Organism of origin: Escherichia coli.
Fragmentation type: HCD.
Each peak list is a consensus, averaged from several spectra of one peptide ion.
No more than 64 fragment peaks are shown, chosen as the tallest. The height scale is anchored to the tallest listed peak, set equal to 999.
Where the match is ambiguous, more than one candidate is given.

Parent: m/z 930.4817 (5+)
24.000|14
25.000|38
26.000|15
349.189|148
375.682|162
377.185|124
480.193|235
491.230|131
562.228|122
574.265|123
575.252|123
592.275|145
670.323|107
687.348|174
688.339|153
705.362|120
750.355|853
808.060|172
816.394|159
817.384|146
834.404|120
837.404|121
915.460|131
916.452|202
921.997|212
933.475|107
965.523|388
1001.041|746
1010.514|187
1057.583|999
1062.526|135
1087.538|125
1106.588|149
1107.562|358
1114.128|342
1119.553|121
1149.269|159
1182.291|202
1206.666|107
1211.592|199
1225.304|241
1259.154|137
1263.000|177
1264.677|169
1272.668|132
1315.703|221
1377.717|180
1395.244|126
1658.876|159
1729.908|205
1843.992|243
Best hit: FTGANTLEVEGENGKTVINFDNAIIAAGSRPIQLPFIPHEDPR
Reliability: 90%
Formula: C207H323N57O65
Explained intensity: 65%
Backbone bonds with an ion: 16 of 42
Protein match: Dihydrolipoyl dehydrogenase (lpdA, P0A9P0)
Protein positions: 119-161
Species: Escherichia coli
Stretches of unproven order: F1-A4, E12-D21, N22-A23, A27-L34, F36-I37, P38-R43
Ion assignments: {"349.189": "a4", "375.682": "y6++", "377.185": "b4", "491.230": "b5", "574.265": "b6-H2O", "575.252": "b6-NH3", "592.275": "b6", "687.348": "b7-H2O", "688.339": "b7-NH3", "705.362": "b7", "750.355": "y6", "816.394": "b8-H2O", "817.384": "b8-NH3", "834.404": "b8", "915.460": "b9-H2O", "916.452": "b9-NH3", "933.475": "b9", "965.523": "y17++", "1001.041": "y18++", "1010.514": "y8", "1057.583": "y19++", "1062.526": "b10", "1107.562": "y9", "1114.128": "y20++", "1119.553": "b11", "1206.666": "y22++", "1211.592": "b23++"}